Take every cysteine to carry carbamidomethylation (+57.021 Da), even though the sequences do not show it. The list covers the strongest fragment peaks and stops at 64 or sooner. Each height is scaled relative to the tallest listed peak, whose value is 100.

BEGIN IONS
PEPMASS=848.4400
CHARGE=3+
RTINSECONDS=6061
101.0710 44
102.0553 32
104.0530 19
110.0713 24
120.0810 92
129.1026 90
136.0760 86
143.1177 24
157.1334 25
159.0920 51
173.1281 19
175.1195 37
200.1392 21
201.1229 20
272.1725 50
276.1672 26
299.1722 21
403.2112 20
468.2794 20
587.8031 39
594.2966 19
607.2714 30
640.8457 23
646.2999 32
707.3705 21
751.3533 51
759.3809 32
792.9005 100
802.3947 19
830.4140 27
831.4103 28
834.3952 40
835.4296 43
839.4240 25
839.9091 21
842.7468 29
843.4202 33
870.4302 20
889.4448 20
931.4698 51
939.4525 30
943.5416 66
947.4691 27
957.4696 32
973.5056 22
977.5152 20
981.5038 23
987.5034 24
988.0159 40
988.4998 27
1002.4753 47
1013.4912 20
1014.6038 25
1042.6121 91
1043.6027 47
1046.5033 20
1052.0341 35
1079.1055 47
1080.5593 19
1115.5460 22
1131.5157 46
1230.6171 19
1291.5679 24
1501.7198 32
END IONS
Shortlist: {"VFVRVDLNVPLDDNLNITDDTR": "90%"}
PTMs: none
Molecular formula: C110H179N31O38
Theoretical neutral mass: 2542.3027 Da
Error: -1.8 ppm
Bond coverage: 8 of 21
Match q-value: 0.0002
Observed mass: 2542.298 Da
Stretches of unproven order: V1-N8, P10-L11, D12-N14, N16-I17, T18-D20
Identified fragments: y1 +R at 175.1195; y2 +T at 276.1672; y5 +TDD at 607.2714; y7 +NI at 834.3952; y8 +L at 947.4691; y11 +DDN at 1291.5679; y11 2+ at 646.2999; y13 +PL at 1501.7198; y13 2+ at 751.3533; b8 at 943.5416; b9 +V at 1042.6121; immonium F at 120.0810

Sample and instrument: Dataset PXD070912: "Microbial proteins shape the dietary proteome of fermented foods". Sample details: material: tempeh; extract: SDS lysate, S-Trap tryptic peptides. Digestion: trypsin. For these measurements the instrument was Orbitrap Exploris 480 and fragmentation was done by HCD.